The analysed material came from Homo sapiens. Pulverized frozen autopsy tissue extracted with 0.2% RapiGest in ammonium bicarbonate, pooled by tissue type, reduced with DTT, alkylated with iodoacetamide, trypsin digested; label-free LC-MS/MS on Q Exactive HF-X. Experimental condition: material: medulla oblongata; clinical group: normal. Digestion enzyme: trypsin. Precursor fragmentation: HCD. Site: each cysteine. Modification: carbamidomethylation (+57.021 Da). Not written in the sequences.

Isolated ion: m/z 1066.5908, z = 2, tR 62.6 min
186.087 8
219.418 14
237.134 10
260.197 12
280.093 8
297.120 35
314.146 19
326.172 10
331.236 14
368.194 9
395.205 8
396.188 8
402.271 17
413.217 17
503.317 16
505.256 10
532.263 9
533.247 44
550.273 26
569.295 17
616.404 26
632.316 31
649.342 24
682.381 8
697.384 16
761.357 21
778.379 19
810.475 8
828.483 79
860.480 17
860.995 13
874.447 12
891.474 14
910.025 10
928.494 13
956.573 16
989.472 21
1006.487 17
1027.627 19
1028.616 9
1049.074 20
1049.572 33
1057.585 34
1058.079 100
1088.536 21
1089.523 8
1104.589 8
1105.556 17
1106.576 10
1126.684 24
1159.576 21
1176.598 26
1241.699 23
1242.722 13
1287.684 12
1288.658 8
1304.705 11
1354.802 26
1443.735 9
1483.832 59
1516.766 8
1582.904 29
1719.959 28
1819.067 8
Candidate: none found